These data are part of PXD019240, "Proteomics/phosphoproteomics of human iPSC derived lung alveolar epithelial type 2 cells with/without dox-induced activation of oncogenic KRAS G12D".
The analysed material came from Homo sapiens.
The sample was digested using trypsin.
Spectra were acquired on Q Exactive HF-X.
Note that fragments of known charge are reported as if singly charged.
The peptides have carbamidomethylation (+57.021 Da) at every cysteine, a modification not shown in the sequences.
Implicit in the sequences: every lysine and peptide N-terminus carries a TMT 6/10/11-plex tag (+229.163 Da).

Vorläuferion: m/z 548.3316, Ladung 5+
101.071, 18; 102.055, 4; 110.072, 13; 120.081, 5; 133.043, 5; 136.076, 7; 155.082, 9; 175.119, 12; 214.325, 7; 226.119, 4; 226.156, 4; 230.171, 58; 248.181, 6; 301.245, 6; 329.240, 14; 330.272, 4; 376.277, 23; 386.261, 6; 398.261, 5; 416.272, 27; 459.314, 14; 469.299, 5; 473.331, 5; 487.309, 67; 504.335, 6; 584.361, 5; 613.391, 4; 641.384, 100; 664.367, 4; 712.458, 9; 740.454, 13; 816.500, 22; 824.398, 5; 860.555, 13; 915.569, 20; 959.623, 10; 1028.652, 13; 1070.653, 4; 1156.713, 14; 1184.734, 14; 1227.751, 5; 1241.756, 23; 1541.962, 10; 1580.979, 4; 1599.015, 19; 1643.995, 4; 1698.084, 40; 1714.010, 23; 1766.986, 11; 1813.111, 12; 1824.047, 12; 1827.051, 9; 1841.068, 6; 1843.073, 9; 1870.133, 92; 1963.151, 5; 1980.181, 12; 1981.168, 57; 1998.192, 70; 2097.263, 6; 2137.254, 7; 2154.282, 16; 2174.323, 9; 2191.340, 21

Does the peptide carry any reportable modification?
No, none.

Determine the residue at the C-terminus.
Arginine [R].

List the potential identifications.
VSAPGVQGDVKGPQVALKGSR, probability 99%

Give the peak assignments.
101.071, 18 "Q immonium"; 102.055, 4 "?"; 110.072, 13 "?"; 120.081, 5 "?"; 133.043, 5 "?"; 136.076, 7 "?"; 155.082, 9 "internal PG"; 175.119, 12 "y(1)"; 214.325, 7 "?"; 226.119, 4 "internal PQ"; 226.156, 4 "?"; 230.171, 58 "intact tag"; 248.181, 6 "?"; 301.245, 6 "a(1)"; 329.240, 14 "b(1)"; 330.272, 4 "?"; 376.277, 23 "?"; 386.261, 6 "y(5)-18(2+)"; 398.261, 5 "b(2)-18"; 416.272, 27 "b(2)"; 459.314, 14 "a(3)"; 469.299, 5 "b(3)-18"; 473.331, 5 "?"; 487.309, 67 "b(3)"; 504.335, 6 "?"; 584.361, 5 "b(4)"; 613.391, 4 "a(5)"; 641.384, 100 "b(5)"; 664.367, 4 "?"; 712.458, 9 "a(6)"; 740.454, 13 "b(6)"; 816.500, 22 "?"; 824.398, 5 "?"; 860.555, 13 "y(6)"; 915.569, 20 "?"; 959.623, 10 "y(7)"; 1028.652, 13 "?"; 1070.653, 4 "y(8)-17"; 1156.713, 14 "?"; 1184.734, 14 "y(9)"; 1227.751, 5 "?"; 1241.756, 23 "y(10)"; 1541.962, 10 "?"; 1580.979, 4 "?"; 1599.015, 19 "y(11)"; 1643.995, 4 "?"; 1698.084, 40 "y(12)"; 1714.010, 23 "?"; 1766.986, 11 "?"; 1813.111, 12 "y(13)"; 1824.047, 12 "?"; 1827.051, 9 "?"; 1841.068, 6 "?"; 1843.073, 9 "?"; 1870.133, 92 "y(14)"; 1963.151, 5 "?"; 1980.181, 12 "y(15)-18"; 1981.168, 57 "y(15)-17"; 1998.192, 70 "y(15)"; 2097.263, 6 "y(16)"; 2137.254, 7 "y(17)-17"; 2154.282, 16 "y(17)"; 2174.323, 9 "?"; 2191.340, 21 "?"

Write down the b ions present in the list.
b1, b2, b3, b4, b5 and b6.